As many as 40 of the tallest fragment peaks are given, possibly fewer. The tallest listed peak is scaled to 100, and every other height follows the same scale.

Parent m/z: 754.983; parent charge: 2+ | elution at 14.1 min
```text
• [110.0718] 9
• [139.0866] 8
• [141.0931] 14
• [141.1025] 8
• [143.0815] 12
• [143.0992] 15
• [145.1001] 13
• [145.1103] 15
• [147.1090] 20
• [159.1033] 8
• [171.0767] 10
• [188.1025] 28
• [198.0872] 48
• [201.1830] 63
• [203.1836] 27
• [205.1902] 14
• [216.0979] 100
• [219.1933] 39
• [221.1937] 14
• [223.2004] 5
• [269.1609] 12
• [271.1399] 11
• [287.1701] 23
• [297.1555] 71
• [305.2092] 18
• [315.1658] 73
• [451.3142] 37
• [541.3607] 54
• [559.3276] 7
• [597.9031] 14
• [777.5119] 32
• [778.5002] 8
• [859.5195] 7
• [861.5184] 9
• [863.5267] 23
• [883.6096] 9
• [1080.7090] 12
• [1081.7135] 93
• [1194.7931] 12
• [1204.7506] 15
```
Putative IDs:
1) NTVIPTK[iTRAQ8plex]K[iTRAQ8plex], 98%
PTMs: an iTRAQ 8-plex tag on K7 and an iTRAQ 8-plex tag on K8
Bonds covered: 5 of 7
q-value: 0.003
Residues whose order the peaks leave open: N1-T2, P5-T6
What each peak is:
188.10  a2
198.09  b2-H2O
216.10  b2
287.17  a3
297.16  b3-H2O
305.21  intact tag
315.17  b3
451.31  y1
541.36  y4++
597.90  y5++
883.61  y2
1081.71  y4
1194.79  y5

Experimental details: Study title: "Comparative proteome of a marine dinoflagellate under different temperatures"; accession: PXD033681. Species sampled: Prorocentrum donghaiense. Trizol protein extraction, reduction/alkylation, trypsin digestion, C18 desalting, iTRAQ 8-plex labelling, high-pH reversed-phase fractionation, nano-LC-MS/MS on a Q Exactive. The sample: material: cells; medium: K medium in filtered seawater (30 psu); itraq mix: 19, 22, 25 and 28 °C, two biological replicates each. The proteins underwent trypsin digestion. The peptide ions were fragmented by HCD; the mass spectrometer was Q Exactive.